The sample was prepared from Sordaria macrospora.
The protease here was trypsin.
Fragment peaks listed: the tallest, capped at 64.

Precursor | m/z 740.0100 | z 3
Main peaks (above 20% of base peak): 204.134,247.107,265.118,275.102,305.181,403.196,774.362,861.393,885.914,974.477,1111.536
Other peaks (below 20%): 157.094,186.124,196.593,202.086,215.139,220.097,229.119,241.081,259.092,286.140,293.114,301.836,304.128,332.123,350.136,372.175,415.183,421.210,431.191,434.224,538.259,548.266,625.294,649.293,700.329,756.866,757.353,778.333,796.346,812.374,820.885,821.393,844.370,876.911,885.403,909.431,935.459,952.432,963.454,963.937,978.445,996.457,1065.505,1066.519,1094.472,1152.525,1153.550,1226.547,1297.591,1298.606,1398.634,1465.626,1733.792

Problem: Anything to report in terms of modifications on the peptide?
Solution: No modification to report.

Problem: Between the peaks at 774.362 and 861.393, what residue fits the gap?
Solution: Peak-to-peak difference 87.031; matches serine (S), residue mass 87.032.

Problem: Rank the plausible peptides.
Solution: EYGVEELTADHISPENETGK [99%]

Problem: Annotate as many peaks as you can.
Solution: y2-H2O 186.124; y2 204.134; internal LT 215.139; internal VE 229.119; internal EE-H2O 241.081; internal EE 259.092; a2 265.118; b2-H2O 275.102; internal GVE 286.140; b2 293.114; y3 305.181; b3-H2O 332.123; b3 350.136; internal EEL 372.175; internal GVEE 415.183; b4-H2O 431.191; y4 434.224; y5 548.266; y7 774.362; y15-NH3++ 812.374; y15++ 820.885; y8-NH3 844.370; y8 861.393; y16++ 885.403; y18++ 963.454; y9 974.477; y10 1111.536; y11 1226.547; y12 1297.591; y13 1398.634

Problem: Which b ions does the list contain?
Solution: b2 and b3.

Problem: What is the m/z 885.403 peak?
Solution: The ion y16++ gives the peak at m/z 885.403; it corresponds to the last 16 residues (EELTADHISPENETGK), charge 2+.

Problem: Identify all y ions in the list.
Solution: y2, y3, y4, y5, y7, y8, y9, y10, y11, y12, y13, y15, y16 and y18.